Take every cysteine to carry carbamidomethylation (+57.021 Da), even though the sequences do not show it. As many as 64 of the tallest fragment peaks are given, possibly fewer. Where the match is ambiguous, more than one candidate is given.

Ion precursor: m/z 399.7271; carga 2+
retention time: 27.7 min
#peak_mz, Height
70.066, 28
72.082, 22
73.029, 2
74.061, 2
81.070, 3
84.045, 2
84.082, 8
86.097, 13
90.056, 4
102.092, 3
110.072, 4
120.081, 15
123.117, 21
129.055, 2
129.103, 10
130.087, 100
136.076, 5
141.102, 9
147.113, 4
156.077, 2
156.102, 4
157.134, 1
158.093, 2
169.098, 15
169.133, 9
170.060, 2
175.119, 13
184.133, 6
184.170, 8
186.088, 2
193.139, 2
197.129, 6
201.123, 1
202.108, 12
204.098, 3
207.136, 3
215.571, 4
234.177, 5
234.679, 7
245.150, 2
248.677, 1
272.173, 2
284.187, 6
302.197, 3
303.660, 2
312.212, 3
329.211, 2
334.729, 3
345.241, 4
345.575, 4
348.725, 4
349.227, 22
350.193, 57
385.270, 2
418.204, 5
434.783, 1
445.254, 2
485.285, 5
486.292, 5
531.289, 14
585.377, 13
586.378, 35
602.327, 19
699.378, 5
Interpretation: VPALQDR
How sure: 99%
Alternative assignments: none
Modifications: none | Molecular formula: C34H59N11O11 | Calculated mass: 797.4396 Da | Precursor mass error: +0.1 ppm | Bond coverage: 5 of 6 | Organism: Ectocarpus siliculosus | Order not shown by the fragments: Q5-D6
Matched peaks:
70.066,imm. P
72.082,imm. V
84.045,imm. Q-NH3
86.097,imm. L/I
158.093,y1-NH3
169.133,a2
175.119,y1
197.129,b2
350.193,y6++
418.204,y3
531.289,y4
602.327,y5
699.378,y6

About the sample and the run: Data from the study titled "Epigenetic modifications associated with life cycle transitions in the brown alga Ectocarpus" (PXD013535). The sample was taken from Ectocarpus siliculosus. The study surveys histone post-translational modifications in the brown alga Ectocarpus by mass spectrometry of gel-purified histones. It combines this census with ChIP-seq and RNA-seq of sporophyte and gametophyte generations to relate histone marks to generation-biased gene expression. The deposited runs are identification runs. Sample conditions: strain: Ec32; material: histones from isolated nuclei; extract: acid-extracted histones, SDS-PAGE gel band, protease digest. Digestion protease: trypsin. Tandem mass spectra were obtained on Q Exactive HF-X by means of HCD fragmentation.